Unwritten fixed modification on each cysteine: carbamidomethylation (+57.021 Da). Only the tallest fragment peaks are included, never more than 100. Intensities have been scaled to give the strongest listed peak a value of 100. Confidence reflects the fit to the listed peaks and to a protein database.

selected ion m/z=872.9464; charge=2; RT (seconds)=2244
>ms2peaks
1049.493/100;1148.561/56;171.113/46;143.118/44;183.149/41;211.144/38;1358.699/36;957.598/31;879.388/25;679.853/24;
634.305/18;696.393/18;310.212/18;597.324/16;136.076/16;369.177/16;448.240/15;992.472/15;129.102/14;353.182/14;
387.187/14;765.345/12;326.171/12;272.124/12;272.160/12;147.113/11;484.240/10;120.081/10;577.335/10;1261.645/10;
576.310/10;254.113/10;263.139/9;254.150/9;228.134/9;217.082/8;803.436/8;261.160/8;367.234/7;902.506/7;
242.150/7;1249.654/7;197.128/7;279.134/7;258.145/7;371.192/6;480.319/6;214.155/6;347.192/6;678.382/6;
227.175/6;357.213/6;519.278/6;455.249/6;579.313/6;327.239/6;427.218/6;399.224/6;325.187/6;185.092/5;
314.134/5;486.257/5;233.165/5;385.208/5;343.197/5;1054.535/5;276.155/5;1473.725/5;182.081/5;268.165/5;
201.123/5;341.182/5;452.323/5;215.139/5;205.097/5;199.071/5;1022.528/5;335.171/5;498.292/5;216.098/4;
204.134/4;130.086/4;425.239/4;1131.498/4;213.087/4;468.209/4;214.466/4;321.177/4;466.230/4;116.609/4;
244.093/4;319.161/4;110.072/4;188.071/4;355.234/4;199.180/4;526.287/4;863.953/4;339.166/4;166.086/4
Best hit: GLTDPIVGLNMGQ[Deamidated]TAEK - 98%
Calculated monoisotopic mass: 1743.8713 Da | Matched intensity: 68% | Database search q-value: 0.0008 | Order taken from the database: G1-L2, G12-Q13
Ion assignments: y(10) = 1049.493, y(11) = 1148.561, b(2) = 171.113, a(2) = 143.118, int PI-CO = 183.149, int PI = 211.144, y(13) = 1358.699, y(8) = 879.388, y(13)++ = 679.853, y(6) = 634.305, b(7) = 696.393, int PIV = 310.212, b(6) = 597.324, b(4)-H2O = 369.177, y(4) = 448.240, y(9) = 992.472, y(1)-H2O = 129.102, b(4) = 387.187, y(7) = 765.345, int DPI = 326.171, b(3) = 272.160, y(1) = 147.113, b(5) = 484.240, y(12) = 1261.645, b(3)-H2O = 254.150, int LN = 228.134, int TD = 217.082, int PIVG = 367.234, int LT-H2O = 197.128, y(2)-H2O = 258.145, int PIVGL = 480.319, y(3) = 347.192, b(7)-H2O = 678.382, b(6)-H2O = 579.313, int LTDP = 427.218, int DP-CO = 185.092, int TDP = 314.134, y(2) = 276.155, y(14) = 1473.725, int LT = 215.139, int TD-H2O = 199.071, y(1)-NH3 = 130.086, int DPIV = 425.239, int DP = 213.087, b(5)-H2O = 466.230

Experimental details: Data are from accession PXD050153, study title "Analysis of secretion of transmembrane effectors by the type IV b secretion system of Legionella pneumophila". Source organism: Legionella pneumophila. Protein digestion was performed with trypsin. Fragmentation: HCD; instrument: Q Exactive.